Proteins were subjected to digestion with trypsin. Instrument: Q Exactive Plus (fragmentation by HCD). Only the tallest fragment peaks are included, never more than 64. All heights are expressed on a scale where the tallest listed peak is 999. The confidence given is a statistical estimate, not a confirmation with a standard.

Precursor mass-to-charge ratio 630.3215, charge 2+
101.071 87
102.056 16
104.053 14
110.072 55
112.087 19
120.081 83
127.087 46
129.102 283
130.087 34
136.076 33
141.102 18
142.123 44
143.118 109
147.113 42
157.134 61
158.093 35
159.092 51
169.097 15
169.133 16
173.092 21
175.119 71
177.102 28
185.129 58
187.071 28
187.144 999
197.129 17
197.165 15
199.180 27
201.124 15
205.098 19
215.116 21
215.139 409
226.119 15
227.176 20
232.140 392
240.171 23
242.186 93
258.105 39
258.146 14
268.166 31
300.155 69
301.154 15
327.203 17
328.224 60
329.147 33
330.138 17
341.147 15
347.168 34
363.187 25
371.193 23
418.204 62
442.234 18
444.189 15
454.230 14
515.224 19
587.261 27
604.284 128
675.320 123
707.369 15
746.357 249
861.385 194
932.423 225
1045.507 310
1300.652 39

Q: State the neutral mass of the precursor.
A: It comes to 1258.628 Da, via (m/z − 1.00728) × 2.

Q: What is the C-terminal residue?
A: Arginine, written R.

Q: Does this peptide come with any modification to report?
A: None to report.

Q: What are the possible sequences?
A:
1) TILADAAWADGR 99%

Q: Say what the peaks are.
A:
- 112.087: imm. R-NH3
- 157.134: internal-LA-CO
- 158.093: y1-NH3
- 159.092: imm. W
- 175.119: y1
- 185.129: internal-LA
- 187.071: internal-AD
- 187.144: a2
- 197.129: b2-H2O
- 199.180: internal-IL-CO
- 215.116: y2-NH3
- 215.139: b2
- 227.176: internal-IL
- 232.140: y2
- 300.155: internal-LAD
- 328.224: b3
- 329.147: internal-ADAA
- 330.138: y3-NH3
- 347.168: y3
- 371.193: internal-LADA
- 418.204: y4
- 444.189: internal-DAAW
- 587.261: y5-NH3
- 604.284: y5
- 675.320: y6
- 746.357: y7
- 861.385: y8
- 932.423: y9
- 1045.507: y10

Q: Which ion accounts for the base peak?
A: mz=187.144; ion=a2; description=the first 2 residues (TI), charge 1+, minus CO

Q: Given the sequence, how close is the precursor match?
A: With a calculated m/z of 630.3226, the error comes to -1.7 ppm.

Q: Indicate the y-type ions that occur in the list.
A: y1, y2, y3, y4, y5, y6, y7, y8, y9 and y10.